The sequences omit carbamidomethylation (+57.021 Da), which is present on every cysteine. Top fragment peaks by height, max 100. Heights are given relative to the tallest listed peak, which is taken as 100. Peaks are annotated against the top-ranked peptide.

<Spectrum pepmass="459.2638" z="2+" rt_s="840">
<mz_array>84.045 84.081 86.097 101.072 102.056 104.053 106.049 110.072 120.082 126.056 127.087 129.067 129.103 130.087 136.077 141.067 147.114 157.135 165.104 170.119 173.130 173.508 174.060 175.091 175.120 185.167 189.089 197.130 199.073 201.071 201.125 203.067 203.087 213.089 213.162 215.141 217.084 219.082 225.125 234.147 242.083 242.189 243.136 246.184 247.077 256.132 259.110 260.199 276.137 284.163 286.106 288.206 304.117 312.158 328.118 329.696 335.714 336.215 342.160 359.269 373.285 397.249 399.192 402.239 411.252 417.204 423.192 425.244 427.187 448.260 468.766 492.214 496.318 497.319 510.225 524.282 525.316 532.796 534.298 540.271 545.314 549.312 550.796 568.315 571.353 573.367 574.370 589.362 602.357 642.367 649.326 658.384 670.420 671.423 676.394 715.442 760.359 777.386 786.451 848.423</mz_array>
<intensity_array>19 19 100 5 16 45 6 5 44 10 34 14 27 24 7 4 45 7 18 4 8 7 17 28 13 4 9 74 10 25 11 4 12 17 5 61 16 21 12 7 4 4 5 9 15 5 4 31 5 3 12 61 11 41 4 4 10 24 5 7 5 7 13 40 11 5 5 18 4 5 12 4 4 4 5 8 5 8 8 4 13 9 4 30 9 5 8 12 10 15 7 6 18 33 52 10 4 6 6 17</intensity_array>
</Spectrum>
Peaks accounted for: 84.081 (imm K-NH3), 86.097 (imm L/I), 104.053 (imm M), 129.103 (y1-H2O+), 130.087 (y1-NH3+), 147.114 (y1+), 175.091 (a2+), 203.087 (b2+), 234.147 (y2+), 256.132 (int PAS), 402.239 (y4+), 602.357 (y6+), 715.442 (y7+)
Peptide matches: {"AMLSIPASK": 0.65}
Observed mass: 916.513 Da

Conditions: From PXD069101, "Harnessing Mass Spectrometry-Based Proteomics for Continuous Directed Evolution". Derived from Saccharomyces cerevisiae. Yeast OrthoRep populations carrying the Arabidopsis methionine synthases AtMS1 or AtMS2 were continuously evolved under rising selenomethionine in methionine-free medium. Label-free untargeted proteomics compared evolved with unevolved (starter) populations of each enzyme to assess target enzyme abundance and host methionine metabolic adaptation. Sample details: method: nano C18 LC, Orbitrap Fusion DDA, label-free. Proteins were digested with trypsin. Method used for fragmentation: HCD.